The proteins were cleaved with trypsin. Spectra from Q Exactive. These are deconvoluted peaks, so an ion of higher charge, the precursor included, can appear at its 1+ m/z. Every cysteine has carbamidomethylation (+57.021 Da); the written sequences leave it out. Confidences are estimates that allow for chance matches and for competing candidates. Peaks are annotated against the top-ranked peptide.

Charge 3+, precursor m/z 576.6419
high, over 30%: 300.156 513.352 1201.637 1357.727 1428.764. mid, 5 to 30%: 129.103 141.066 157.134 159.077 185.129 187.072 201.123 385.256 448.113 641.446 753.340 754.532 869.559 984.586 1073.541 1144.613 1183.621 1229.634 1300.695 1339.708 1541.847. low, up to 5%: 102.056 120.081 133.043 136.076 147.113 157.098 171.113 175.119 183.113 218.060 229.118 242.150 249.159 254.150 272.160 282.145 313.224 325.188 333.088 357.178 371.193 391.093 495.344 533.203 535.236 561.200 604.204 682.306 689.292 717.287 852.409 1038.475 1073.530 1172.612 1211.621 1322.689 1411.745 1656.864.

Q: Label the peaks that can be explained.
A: 147.113 is y1 +K, 513.352 is y4 +PLR, 641.446 is y5 +K, 754.532 is y6 +I, 869.559 is y7 +D, 984.586 is y8 +D, 1144.613 is y9 +C, 1201.637 is y10 +G, 1300.695 is y11 +V, 1357.727 is y12 +G, 1428.764 is y13 +A, 1541.847 is y14 +L, 1656.864 is y15 +D, 187.072 is b2 +AD, 300.156 is b3 +L, 371.193 is b4 +A, 129.103 is y1-H2O, 495.344 is y4-H2O, 1183.621 is y10-H2O, 1339.708 is y12-H2O, 1411.745 is y13-NH3, 282.145 is b3-H2O, 159.077 is a2, 272.160 is a3, 157.098 is internal-GV, 157.134 is internal-LA-CO, 185.129 is internal-LA, 201.123 is internal-DL-CO, 218.060 is internal-GC, 229.118 is internal-DL, 242.150 is internal-LAG, 333.088 is internal-GCD, 357.178 is internal-DLAG, 391.093 is internal-CDD, 448.113 is internal-GCDD, 133.043 is C(cam) immonium

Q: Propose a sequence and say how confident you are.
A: ADLAGVGCDDIKPLRK
Chance of being right: 0.99
Alternative assignments: none found